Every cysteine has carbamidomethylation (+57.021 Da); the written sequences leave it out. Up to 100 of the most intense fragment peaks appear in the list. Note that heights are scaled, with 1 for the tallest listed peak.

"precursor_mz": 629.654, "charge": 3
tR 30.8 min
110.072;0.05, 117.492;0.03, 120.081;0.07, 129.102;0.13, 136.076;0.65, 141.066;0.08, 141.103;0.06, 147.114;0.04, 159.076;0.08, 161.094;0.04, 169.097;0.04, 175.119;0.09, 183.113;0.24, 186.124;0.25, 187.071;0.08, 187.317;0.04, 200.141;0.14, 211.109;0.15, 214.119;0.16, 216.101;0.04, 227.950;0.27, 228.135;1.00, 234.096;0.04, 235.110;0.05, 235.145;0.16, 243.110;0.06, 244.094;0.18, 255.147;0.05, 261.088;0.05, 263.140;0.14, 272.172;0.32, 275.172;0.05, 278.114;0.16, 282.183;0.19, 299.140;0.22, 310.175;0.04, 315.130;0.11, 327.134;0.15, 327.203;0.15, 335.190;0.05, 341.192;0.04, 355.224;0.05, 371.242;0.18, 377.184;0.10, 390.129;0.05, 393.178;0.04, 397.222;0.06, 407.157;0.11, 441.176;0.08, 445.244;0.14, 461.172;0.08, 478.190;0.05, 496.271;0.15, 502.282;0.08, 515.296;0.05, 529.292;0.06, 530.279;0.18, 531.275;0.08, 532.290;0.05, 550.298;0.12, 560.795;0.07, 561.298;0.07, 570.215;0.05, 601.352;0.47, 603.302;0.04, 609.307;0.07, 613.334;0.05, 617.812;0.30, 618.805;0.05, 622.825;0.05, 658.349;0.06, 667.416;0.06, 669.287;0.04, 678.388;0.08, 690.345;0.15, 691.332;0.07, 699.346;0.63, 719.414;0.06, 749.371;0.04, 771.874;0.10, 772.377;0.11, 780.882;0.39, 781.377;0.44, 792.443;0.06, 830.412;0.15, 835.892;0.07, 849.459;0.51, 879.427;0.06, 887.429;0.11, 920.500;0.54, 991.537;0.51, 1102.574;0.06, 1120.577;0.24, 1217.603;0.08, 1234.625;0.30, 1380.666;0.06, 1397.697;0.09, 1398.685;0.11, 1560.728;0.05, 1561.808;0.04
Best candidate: no confident match

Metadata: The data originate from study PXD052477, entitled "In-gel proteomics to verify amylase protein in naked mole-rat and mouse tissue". Species listed for the study: Mus musculus and Heterocephalus glaber. Digestion enzyme: trypsin. The instrument was Orbitrap Exploris 480, and the fragmentation method was HCD.